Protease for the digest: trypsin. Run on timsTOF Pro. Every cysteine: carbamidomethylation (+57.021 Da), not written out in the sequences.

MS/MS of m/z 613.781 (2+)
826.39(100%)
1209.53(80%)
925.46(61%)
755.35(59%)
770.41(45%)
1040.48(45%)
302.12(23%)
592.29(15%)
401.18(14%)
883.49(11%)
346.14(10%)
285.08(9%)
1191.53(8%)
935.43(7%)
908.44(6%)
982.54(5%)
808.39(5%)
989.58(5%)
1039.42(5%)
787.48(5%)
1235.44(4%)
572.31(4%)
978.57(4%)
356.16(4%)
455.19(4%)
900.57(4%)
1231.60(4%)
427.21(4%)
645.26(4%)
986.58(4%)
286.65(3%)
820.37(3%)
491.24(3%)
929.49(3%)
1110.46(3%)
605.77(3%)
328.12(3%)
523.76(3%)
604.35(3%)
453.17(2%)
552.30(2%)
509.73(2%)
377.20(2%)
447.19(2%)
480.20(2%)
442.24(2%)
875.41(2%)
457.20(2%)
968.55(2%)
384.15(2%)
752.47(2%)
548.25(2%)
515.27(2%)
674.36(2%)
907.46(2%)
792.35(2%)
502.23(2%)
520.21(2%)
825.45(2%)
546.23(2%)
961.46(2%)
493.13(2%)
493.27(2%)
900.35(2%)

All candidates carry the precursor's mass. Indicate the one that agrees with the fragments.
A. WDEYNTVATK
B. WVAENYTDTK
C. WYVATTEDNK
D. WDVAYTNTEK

Final answer: D, WDVAYTNTEK. Matching the b and y ions to the spectrum gives 3 for A, 1 for B, 1 for C and 9 for D.

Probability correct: 99%
Annotated peaks: y7 826.39, y8 925.46, y6 755.35, y9 1040.48, b2 302.12, y5 592.29, b3 401.18, y8-NH3 908.44, y7-H2O 808.39, y4 491.24, y3 377.20, y8-H2O 907.46